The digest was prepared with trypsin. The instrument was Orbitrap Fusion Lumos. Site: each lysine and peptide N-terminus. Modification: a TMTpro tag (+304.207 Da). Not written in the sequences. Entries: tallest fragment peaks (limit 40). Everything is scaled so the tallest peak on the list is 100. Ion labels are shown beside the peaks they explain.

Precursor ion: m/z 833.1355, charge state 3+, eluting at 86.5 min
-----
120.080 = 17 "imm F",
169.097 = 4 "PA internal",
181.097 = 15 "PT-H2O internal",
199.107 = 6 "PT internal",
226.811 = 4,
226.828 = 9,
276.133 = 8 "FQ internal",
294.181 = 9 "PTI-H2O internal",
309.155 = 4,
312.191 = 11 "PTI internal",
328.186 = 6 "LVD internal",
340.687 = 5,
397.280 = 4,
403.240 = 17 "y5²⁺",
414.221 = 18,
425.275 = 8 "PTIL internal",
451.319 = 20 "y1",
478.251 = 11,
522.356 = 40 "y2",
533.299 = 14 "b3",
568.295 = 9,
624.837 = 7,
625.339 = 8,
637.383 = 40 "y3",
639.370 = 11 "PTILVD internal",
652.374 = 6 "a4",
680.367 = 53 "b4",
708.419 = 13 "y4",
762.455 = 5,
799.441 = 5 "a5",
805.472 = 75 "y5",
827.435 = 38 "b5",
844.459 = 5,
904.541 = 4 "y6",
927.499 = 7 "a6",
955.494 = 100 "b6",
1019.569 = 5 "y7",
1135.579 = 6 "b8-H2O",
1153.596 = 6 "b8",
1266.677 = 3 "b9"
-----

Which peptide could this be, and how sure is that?
GGNFFQPTILVDVPAN[+0.9840]AK, very strong, 99%

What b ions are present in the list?
b3, b4, b5, b6, b8 and b9.

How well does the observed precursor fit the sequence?
The calculated m/z equals 833.1364; accordingly, the error equals -1.1 ppm.

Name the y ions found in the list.
y1, y2, y3, y4, y5, y6 and y7.

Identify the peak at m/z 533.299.
The peak at m/z 533.299 belongs to b3, i.e. the first 3 residues (GGN), charge 1+.